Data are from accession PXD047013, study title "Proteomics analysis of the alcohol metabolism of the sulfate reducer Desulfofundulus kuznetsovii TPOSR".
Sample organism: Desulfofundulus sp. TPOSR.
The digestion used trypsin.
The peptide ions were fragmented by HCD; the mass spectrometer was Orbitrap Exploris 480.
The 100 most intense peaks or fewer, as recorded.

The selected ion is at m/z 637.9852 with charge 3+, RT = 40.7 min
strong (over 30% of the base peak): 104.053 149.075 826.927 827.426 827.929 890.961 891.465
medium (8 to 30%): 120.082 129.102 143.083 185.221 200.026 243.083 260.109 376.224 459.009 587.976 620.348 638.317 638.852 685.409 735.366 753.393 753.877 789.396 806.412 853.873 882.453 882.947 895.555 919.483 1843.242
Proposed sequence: MQFSDRDILADMLTGAK
Certainty: high
Modifications: none
Elemental formula: C81H134N22O27S2
Explained intensity: 73%
Bonds covered: 8 of 16
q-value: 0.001
Source protein: Coat F domain-containing protein (SAMN02745219_02349, A0A1M6IJJ6)
Protein positions: 1-17
Explained peaks: 376.224 -> y4; 620.348 -> y6; 735.366 -> y7; 806.412 -> y8; 919.483 -> y9; 753.393 -> y14 2+; 826.927 -> y15 2+; 890.961 -> y16 2+; 260.109 -> b2; 129.102 -> y1-H2O; 789.396 -> y8-NH3; 882.453 -> y16-NH3 2+; 243.083 -> b2-NH3; 104.053 -> imm(M); 120.082 -> imm(F); 827.426 -> y15 2+ M+1; 827.929 -> y15 2+ M+2; 891.465 -> y16 2+ M+1